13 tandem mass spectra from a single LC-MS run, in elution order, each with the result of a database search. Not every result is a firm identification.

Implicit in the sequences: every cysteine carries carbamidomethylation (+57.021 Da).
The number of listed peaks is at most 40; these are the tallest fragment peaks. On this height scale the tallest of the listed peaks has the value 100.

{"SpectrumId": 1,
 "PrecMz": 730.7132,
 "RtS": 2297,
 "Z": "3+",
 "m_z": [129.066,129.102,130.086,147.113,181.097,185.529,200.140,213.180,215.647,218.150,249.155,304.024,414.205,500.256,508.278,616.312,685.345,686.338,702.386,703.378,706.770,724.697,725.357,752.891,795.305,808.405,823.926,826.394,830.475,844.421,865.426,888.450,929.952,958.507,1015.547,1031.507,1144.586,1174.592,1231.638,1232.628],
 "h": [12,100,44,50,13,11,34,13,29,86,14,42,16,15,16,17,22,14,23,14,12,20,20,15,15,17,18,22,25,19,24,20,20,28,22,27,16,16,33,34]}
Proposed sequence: KGNIENSTLSEGQKQNEIAK via the M+2 peak
P(correct): 99%
Monoisotopic mass: 2187.1131 Da
Intensity explained: 60%
Bonds covered: 10 of 19
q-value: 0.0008
Explained peaks:
y_1-H2O 129.10
y_2 218.15
y_1 147.11
y_1-NH3 130.09
y_2-H2O 200.14
y_11 1231.64
y_7 830.48
y_6 702.39
b_8-H2O 826.39
y_9 1015.55
y_6-NH3 685.35
b_7-H2O 725.36
y_16++ 888.45
b_8 844.42
y_15++ 823.93
y_11++ 616.31
b_8-NH3++ 414.21
y_10 1144.59
y_9++ 508.28

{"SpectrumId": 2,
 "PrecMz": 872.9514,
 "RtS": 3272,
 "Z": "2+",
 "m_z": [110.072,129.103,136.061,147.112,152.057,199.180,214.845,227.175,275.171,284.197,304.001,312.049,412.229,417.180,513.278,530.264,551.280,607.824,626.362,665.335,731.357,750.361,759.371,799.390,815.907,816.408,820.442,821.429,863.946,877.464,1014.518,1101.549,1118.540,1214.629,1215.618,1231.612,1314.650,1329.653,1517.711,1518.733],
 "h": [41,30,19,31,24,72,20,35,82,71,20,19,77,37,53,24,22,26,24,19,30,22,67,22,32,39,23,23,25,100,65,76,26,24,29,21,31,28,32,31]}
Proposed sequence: ILGMDLSHGGHLTHGAK via the M+1 peak
P(correct): 99%
Monoisotopic mass: 1742.8886 Da
Intensity explained: 86%
Bonds covered: 14 of 16
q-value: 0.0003
Explained peaks:
y_9 877.46
y_3 275.17
y_4 412.23
y_11 1101.55
a_2 199.18
b_3 284.20
y_15++ 759.37
y_10 1014.52
y_5 513.28
imm H 110.07
y_16++ 13C 816.41
internal-LGMD 417.18
b_2 227.18
y_15 1517.71
y_16++ 815.91
b_13-H2O 1314.65
y_1 147.11
y_1-H2O 129.10
y_13 1329.65
y_12++ 607.82
b_11 1118.54
p-NH3++ 863.95
y_12 1214.63
y_6 626.36
b_5 530.26
y_8 820.44
y_15-H2O++ 750.36
b_16++ 799.39
y_11++ 551.28
b_12 1231.61
y_13++ 665.34

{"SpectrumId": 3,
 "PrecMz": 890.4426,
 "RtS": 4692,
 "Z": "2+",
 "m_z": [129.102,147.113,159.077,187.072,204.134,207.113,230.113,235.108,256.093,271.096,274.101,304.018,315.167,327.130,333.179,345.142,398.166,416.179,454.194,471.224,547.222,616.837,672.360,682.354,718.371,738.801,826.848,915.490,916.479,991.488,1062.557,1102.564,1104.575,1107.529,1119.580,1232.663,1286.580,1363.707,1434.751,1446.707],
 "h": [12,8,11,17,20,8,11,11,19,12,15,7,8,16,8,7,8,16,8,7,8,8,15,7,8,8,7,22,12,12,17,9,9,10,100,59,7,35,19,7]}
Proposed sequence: GESAAMLGFSRPLEEGK via the M+1 peak
P(correct): 99%
Monoisotopic mass: 1777.8669 Da
Intensity explained: 84%
Bonds covered: 12 of 16
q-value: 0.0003
Explained peaks:
y_10 1119.58
y_11 1232.66
y_12 1363.71
y_8 915.49
y_2 204.13
b_3-H2O 256.09
y_13 1434.75
b_2 187.07
y_9 1062.56
b_4-H2O 327.13
b_5 416.18
b_3 274.10
y_6 672.36
y_1-H2O 129.10
internal-SAA 230.11
a_2 159.08
internal-FS 235.11
b_11 1107.53
y_10-NH3 1102.56
b_5-H2O 398.17
internal-FS-CO 207.11
y_3-H2O 315.17
b_6 547.22
y_1 147.11
y_11++ 616.84
y_3 333.18
b_14 1446.71
b_4 345.14
y_12++ 682.35

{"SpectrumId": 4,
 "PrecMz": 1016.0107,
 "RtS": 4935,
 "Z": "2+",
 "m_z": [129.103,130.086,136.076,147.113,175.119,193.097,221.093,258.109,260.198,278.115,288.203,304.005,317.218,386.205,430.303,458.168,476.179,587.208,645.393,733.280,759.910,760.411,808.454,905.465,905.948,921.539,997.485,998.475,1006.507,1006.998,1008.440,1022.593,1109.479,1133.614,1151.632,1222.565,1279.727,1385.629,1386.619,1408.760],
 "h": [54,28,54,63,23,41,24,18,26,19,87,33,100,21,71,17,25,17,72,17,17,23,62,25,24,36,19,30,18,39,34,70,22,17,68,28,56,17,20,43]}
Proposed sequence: GYGSEQEKETLYSQLGIK via the M+1 peak
P(correct): 99%
Monoisotopic mass: 2029.0004 Da
Intensity explained: 82%
Bonds covered: 13 of 17
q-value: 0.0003
Explained peaks:
y_3 317.22
y_6 645.39
y_4 430.30
y_9 1022.59
y_10 1151.63
y_1 147.11
y_7 808.45
y_11 1279.73
y_1-H2O 129.10
imm Y 136.08
y_12 1408.76
a_2 193.10
p-NH3++ 1007.00
y_8 921.54
b_9 1008.44
y_1-NH3 130.09
b_11 1222.57
y_2 260.20
y_16++ 905.47
b_5-H2O 476.18
b_2 221.09
y_13-NH3++ 760.41
b_10 1109.48
internal-QEK 386.21
b_3 278.12
p-H2O++ 1006.51
internal-EQ 258.11
b_12 1385.63
y_13-H2O++ 759.91
b_7-H2O 733.28
y_10-H2O 1133.61

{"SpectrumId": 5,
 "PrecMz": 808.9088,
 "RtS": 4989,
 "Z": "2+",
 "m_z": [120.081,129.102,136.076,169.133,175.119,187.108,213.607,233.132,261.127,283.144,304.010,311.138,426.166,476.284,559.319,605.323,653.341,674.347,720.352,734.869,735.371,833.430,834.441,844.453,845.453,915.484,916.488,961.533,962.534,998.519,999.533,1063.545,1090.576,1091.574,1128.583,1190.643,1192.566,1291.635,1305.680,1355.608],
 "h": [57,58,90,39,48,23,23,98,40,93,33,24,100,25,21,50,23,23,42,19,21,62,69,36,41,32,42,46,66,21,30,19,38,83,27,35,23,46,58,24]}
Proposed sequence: FYDVEKLDESTLR via the M+2 peak
P(correct): 99%
Monoisotopic mass: 1613.7937 Da
Intensity explained: 51%
Bonds covered: 9 of 12
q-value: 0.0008
Explained peaks:
b_3 426.17
a_2 283.14
imm Y 136.08
y_9 13C 1091.57
y_7 13C 834.44
y_8 13C 962.53
y_7 833.43
imm F 120.08
y_5 605.32
y_1 175.12
y_8 961.53
y_6 720.35
y_9 1090.58
y_4 476.28
b_2 311.14

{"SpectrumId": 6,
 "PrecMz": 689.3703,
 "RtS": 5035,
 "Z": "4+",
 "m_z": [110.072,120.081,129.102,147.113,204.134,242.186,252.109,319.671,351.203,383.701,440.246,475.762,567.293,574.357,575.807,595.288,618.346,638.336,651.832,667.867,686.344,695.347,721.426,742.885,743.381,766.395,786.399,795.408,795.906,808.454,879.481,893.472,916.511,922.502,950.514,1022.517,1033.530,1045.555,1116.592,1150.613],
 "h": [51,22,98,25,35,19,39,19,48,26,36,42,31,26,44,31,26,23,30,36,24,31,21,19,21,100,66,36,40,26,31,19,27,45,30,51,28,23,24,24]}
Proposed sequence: HNLTTSQNVHGISLSIQNSFGELKK via the M+2 peak
P(correct): 99%
Monoisotopic mass: 2751.4304 Da
Intensity explained: 55%
Bonds covered: 12 of 24
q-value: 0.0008
Explained peaks:
y_1-H2O 129.10
b_15-H2O++ 786.40
imm H 110.07
y_8 922.50
b_15++ 13C 795.91
b_2 252.11
b_15++ 795.41
b_13++ 695.35
y_16++ 879.48
b_11++ 595.29
b_5 567.29
b_12++ 651.83
y_9-NH3 1033.53
y_5 574.36
y_7 808.45
y_1 147.11
b_13-H2O++ 686.34
imm F 120.08
y_6 721.43
b_14-NH3++ 743.38
internal-LK 242.19
b_14-H2O++ 742.89

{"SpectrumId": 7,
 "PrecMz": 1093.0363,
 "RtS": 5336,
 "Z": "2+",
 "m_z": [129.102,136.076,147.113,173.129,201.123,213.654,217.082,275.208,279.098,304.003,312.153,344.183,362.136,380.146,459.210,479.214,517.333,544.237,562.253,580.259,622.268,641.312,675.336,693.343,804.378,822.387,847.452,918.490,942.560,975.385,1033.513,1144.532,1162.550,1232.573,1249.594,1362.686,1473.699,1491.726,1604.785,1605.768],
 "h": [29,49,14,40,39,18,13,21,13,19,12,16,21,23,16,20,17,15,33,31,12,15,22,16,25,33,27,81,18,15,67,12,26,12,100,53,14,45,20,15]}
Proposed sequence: SLYDTLEISEN(+0.98)ASQDEIKK via the M+1 peak
P(correct): 90%
Monoisotopic mass: 2183.0481 Da
Intensity explained: 87%
Bonds covered: 13 of 18
Explained peaks:
y_11 1249.59
y_8 918.49
y_9 1033.51
y_12 1362.69
imm Y 136.08
y_13 1491.73
a_2 173.13
b_2 201.12
b_7 822.39
b_5-H2O 562.25
b_5 580.26
y_1-H2O 129.10
y_7 847.45
y_10 1162.55
b_7-H2O 804.38
internal-YDT 380.15
b_6-H2O 675.34
internal-YDT-H2O 362.14
y_2 275.21
y_14 1604.79
b_4 479.21
y_4 517.33
internal-DTLE 459.21
internal-TLE 344.18
b_6 693.34
y_13-H2O 1473.70
y_1 147.11
internal-DT 217.08
internal-YD 279.10
y_11-NH3 1232.57
y_10-H2O 1144.53

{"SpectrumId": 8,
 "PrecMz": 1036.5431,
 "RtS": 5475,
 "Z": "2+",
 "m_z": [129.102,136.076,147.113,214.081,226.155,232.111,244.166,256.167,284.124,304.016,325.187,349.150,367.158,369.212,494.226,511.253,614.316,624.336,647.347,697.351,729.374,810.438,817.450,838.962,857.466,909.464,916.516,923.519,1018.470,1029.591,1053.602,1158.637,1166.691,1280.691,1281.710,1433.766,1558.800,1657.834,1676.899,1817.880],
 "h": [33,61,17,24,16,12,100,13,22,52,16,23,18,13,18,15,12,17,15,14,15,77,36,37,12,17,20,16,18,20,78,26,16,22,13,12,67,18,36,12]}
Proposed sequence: GSSYPNALN(+0.98)LPVKENELPK via the M+1 peak
P(correct): 75%
Alternative assignments: GSSYPN(+0.98)ALNLPVKENELPK via the M+1 peak (5%); something else (20%)
Explained peaks for the first candidate:
y_2 244.17
y_9 1053.60
imm Y 136.08
y_15++ 838.96
y_15 1676.90
y_1-H2O 129.10
b_3-H2O 214.08
b_10 1018.47
y_1 147.11
internal-PNALN(+0.98)L 624.34
y_10 1166.69
y_2-H2O 226.16
internal-PNALN(+0.98) 511.25
y_6 729.37
internal-PVKENE 697.35
y_11 1281.71
y_7 857.47

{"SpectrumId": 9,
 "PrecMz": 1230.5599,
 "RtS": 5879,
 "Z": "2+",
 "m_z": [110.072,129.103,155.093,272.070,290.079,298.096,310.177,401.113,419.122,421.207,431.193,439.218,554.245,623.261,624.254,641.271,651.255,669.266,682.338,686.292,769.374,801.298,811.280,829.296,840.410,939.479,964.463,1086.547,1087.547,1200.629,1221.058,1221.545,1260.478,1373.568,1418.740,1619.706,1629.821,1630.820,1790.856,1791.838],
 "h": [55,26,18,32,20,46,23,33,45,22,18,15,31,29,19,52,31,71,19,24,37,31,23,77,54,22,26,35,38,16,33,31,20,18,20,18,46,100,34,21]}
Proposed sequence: ECELHCPDFAIFVASKDEYK via the M+2 peak
P(correct): 99%
Monoisotopic mass: 2457.0981 Da
Intensity explained: 76%
Bonds covered: 12 of 19
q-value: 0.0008
Explained peaks:
y_14 13C 1630.82
b_6 829.30
b_5 669.27
imm H 110.07
y_7 840.41
a_5 641.27
y_14 1629.82
internal-HC 298.10
b_3 419.12
y_9 13C 1087.55
y_6 769.37
y_9 1086.55
b_3-H2O 401.11
b_2-H2O 272.07
b_5-H2O 651.26
y_4 554.25
a_6 801.30
y_1-H2O 129.10
y_2 310.18
b_6-H2O 811.28
y_8 939.48
y_3-H2O 421.21
b_2 290.08
y_5 682.34
internal-PDFA 431.19
y_3 439.22

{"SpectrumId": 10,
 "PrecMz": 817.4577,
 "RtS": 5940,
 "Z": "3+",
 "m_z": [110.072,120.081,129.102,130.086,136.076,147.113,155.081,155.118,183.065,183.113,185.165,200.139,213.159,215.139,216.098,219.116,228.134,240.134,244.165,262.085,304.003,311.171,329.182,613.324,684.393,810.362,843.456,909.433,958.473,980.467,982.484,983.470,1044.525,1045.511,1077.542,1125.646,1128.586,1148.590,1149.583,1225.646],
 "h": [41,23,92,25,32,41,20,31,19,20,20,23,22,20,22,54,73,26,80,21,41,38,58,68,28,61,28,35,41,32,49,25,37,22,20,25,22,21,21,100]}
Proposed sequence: INTLVVEKVEVPGLN(+0.98)KDNLEPK via the M+1 peak
P(correct): 80%
Alternative assignments: something else (20%)
Explained peaks:
y_11 1225.65
y_1-H2O 129.10
y_2 244.17
b_2 228.13
y_11++ 613.32
b_3 329.18
y_1 147.11
b_3-H2O 311.17
y_7 843.46
b_10 1125.65
y_1-NH3 130.09
a_2 200.14
y_10 1128.59
internal-LV 213.16
internal-NT 216.10
internal-LV-CO 185.17
internal-PG 155.08
internal-TL 215.14

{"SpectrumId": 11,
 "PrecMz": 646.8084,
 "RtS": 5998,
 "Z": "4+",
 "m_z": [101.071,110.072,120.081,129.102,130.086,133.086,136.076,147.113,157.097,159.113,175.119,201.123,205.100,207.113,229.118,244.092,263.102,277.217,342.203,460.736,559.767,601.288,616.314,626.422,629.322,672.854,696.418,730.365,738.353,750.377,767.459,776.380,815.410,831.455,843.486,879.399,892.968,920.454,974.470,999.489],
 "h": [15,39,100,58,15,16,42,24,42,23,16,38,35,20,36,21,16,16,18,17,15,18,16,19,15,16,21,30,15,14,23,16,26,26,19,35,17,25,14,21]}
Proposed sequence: TMSVESFDQVDSIGLHVHHWMK via the M+1 peak
P(correct): 90%
Monoisotopic mass: 2582.2046 Da
Intensity explained: 38%
Bonds covered: 6 of 21
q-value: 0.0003
Explained peaks:
imm F 120.08
y_1-H2O 129.10
imm H 110.07
a_2 205.10
y_12++ 730.37
y_1 147.11
y_4 601.29
y_11++ 672.85
y_1-NH3 130.09
imm Q 101.07
y_5 738.35
y_7 974.47

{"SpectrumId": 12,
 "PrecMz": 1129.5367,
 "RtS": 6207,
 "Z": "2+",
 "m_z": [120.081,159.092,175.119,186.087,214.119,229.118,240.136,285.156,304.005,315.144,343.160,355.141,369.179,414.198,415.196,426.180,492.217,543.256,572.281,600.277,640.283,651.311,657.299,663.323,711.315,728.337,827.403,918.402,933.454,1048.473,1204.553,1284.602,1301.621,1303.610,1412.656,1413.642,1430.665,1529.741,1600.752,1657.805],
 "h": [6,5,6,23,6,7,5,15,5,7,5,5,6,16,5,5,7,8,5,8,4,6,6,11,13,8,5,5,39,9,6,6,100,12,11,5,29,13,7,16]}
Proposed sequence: ANVEWGAVEPGVDGNVGSTGWR via the M+1 peak
P(correct): 99%
Monoisotopic mass: 2256.0560 Da
Intensity explained: 84%
Bonds covered: 12 of 21
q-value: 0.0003
Explained peaks:
y_13 1301.62
y_9 933.45
y_14 1430.67
b_2 186.09
y_17 1657.81
b_4 414.20
b_3 285.16
y_15 1529.74
b_7-NH3 711.32
y_6 663.32
y_14-H2O 1412.66
y_10 1048.47
b_7 728.34
b_5 600.28
internal-VE 229.12
internal-WGA 315.14
internal-PGVD 369.18
y_13-NH3 1284.60
internal-NV 214.12
y_1 175.12
b_6 657.30
y_13++ 651.31
internal-VEW 415.20
imm W 159.09
y_14-NH3 1413.64
b_8 827.40
a_5 572.28
internal-NVE 343.16

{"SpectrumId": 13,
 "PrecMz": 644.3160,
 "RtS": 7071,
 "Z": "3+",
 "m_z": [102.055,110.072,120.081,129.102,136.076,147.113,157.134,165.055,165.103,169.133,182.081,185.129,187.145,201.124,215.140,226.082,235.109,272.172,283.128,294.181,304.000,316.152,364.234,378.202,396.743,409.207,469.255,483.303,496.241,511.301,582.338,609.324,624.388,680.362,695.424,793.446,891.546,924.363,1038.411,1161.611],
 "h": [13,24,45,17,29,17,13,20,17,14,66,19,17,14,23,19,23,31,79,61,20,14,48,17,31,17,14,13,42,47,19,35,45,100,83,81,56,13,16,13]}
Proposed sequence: FCSTEGIENVIALSDFK via the M+1 peak
P(correct): 98%
Monoisotopic mass: 1928.9190 Da
Intensity explained: 36%
Bonds covered: 8 of 16
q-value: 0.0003
Explained peaks:
y_6 680.36
y_7 793.45
y_2 294.18
imm F 120.08
y_4 496.24
y_5 609.32
y_1-H2O 129.10
y_3 409.21
y_1 147.11
b_9 1038.41
internal-LSD 316.15
imm E 102.06

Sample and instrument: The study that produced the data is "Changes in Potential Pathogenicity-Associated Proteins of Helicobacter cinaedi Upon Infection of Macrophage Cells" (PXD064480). Derived from Helicobacter cinaedi CCUG 18818 = ATCC BAA-847. Proteins were cut into peptides with trypsin. Spectrometer: Q Exactive HF.